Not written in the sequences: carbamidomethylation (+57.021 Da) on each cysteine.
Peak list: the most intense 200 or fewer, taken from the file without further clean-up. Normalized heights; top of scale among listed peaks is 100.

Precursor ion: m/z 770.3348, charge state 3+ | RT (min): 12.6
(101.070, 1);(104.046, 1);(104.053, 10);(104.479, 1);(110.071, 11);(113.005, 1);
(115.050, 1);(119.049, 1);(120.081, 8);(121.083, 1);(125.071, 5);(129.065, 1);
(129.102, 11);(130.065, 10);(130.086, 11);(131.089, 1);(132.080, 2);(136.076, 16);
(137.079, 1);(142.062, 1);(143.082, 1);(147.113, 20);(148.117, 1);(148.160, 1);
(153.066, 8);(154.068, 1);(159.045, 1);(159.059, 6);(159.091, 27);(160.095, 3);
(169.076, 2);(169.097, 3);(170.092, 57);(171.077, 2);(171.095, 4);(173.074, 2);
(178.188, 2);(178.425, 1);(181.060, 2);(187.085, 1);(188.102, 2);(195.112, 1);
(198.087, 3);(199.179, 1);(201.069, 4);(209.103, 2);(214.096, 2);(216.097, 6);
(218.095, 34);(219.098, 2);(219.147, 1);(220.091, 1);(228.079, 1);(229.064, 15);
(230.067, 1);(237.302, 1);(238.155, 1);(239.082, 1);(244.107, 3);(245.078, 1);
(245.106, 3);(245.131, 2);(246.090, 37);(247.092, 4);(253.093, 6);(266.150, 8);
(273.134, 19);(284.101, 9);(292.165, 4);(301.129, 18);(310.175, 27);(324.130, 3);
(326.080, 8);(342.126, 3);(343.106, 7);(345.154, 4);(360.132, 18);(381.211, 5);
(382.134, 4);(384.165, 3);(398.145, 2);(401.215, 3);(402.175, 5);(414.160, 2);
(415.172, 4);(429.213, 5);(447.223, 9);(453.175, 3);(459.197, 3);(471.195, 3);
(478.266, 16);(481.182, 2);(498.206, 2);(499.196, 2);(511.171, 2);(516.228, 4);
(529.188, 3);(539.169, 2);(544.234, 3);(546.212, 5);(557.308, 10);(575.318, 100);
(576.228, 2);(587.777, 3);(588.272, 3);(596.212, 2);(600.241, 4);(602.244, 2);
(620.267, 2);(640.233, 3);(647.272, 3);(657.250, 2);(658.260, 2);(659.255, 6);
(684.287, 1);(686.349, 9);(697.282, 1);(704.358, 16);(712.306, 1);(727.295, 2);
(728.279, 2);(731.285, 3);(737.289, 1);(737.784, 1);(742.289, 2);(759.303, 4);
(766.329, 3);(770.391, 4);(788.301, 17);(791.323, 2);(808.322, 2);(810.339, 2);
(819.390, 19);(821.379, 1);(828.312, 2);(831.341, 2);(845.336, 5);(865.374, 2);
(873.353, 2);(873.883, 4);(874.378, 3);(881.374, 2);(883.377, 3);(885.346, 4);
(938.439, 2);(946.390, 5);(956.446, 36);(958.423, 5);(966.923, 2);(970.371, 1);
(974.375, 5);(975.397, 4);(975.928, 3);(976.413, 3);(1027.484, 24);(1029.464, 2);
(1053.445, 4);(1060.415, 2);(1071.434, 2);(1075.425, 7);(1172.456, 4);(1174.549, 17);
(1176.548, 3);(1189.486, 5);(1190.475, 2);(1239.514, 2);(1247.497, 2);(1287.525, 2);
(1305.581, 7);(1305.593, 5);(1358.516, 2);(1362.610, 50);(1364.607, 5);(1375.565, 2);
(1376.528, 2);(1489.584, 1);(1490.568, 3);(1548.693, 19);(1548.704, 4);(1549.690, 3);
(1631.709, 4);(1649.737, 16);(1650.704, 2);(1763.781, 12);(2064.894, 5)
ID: NMNWNTWGMFAHDEPPAYK
Reliability: very high, 99%
PTMs: none; Formula: C105H141N27O29S2; Calculated mass: 2307.9830 Da; Intensity explained: 66%
Fragment annotation: 147.113 y1 | 310.175 y2 | 381.211 y3 | 478.266 y4 | 575.318 y5 | 704.358 y6 | 819.390 y7 | 956.446 y8 | 1027.484 y9 | 1174.549 y10 | 587.777 y10++ | 1305.593 y11 | 1362.610 y12 | 1548.693 y13 | 1649.737 y14 | 1763.781 y15 | 246.090 b2 | 360.132 b3 | 546.212 b4 | 129.102 y1-H2O | 130.086 y1-NH3 | 292.165 y2-H2O | 686.349 y6-H2O | 938.439 y8-H2O | 766.329 y13-NH3++ | 873.883 y15-NH3++ | 966.923 y16-NH3++ | 228.079 b2-H2O | 229.064 b2-NH3 | 342.126 b3-H2O | 343.106 b3-NH3 | 529.188 b4-NH3 | 737.289 b12-NH3++ | 218.095 a2 | 169.097 int. PA | 188.102 int. NT-CO | 195.112 int. PP | 198.087 int. NT-H2O | 209.103 int. AH | 216.097 int. NT | 244.107 int. WG | 245.078 int. DE | 253.093 int. HD | 266.150 int. PPA | 273.134 int. NW-CO | 301.129 int. NW | 324.130 int. AHD | 345.154 int. TWG | 382.134 int. HDE | 384.165 int. WNT-H2O | 402.175 int. WNT | 415.172 int. NWN | 429.213 int. PPAY | 453.175 int. AHDE | 459.197 int. NTWG | 471.195 int. FAHD | 104.053 immonium M | 110.071 immonium H | 120.081 immonium F | 136.076 immonium Y | 159.091 immonium W | 121.083 immonium F M+1 | 131.089 y1-NH3 M+1 | 137.079 immonium Y M+1 | 148.117 y1 M+1 | 160.095 immonium W M+1 | 219.098 a2 M+1 | 230.067 b2-NH3 M+1 | 247.092 b2 M+1 | 737.784 b12-NH3++ M+1 | 874.378 y15-NH3++ M+1 | 1549.690 y13 M+1

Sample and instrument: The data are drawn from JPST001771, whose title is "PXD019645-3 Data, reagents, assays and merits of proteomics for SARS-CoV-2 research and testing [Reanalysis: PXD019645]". Sample details: material: cells. Protease: trypsin. MS used: Orbitrap Fusion Lumos.